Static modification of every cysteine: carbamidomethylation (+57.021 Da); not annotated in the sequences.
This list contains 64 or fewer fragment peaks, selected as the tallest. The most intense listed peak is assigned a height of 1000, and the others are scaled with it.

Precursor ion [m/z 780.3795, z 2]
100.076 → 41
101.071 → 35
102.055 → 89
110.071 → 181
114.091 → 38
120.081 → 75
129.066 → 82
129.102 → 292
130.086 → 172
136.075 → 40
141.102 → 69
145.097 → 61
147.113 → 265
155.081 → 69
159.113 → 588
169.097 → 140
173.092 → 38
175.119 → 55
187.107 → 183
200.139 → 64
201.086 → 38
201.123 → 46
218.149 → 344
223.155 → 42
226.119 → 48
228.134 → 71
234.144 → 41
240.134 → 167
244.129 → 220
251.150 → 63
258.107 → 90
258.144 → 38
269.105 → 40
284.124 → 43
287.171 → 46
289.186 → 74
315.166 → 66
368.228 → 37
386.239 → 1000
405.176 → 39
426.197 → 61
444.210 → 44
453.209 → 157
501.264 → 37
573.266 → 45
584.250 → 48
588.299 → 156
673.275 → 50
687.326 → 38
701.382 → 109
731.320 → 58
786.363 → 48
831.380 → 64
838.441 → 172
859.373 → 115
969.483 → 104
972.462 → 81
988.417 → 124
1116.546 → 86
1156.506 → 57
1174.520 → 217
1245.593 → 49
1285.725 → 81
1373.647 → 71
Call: SVGAEFMHISDPAAK
Assignment confidence: 0.99
PTMs: none; Calculated monoisotopic mass: 1558.7450 Da; Mass error: -0.3 ppm; Intensity explained: 88%; Backbone bonds with an ion: 13 of 14; Protein: oxoglutarate dehydrogenase (succinyl-transferring) (sucA, A0ABR4RIU2); Organism: Bordetella bronchiseptica; Measured neutral mass: 1558.744 Da
Peak annotations: 147.113 = y1, 218.149 = y2, 289.186 = y3, 386.239 = y4, 501.264 = y5, 588.299 = y6, 701.382 = y7, 838.441 = y8, 969.483 = y9, 1116.546 = y10, 1245.593 = y11, 1373.647 = y13, 687.326 = y13^2, 187.107 = b2, 244.129 = b3, 315.166 = b4, 444.210 = b5, 859.373 = b8, 972.462 = b9, 1174.520 = b11, 129.102 = y1-18, 130.086 = y1-17, 200.139 = y2-18, 201.123 = y2-17, 368.228 = y4-18, 169.097 = b2-18, 226.119 = b3-18, 426.197 = b5-18, 573.266 = b6-18, 1156.506 = b11-18, 159.113 = a2, 287.171 = a4, 831.380 = a8, 101.071 = int(GA-28), 129.066 = int(GA), 173.092 = int(AE-28), 201.086 = int(AE), 223.155 = int(HI-28), 228.134 = int(VGA), 240.134 = int(PAA), 251.150 = int(HI), 258.107 = int(GAE), 269.105 = int(MH), 284.124 = int(DPA), 405.176 = int(GAEF), 453.209 = int(HISD), 102.055 = Imm-E, 110.071 = Imm-H, 120.081 = Imm-F

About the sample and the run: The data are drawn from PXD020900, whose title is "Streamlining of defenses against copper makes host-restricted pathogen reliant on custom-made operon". The biological source of the sample is Bordetella bronchiseptica. Sample details: material: cells; medium: Stainer-Scholte medium. The peptides result from digestion with trypsin. Run on Q Exactive.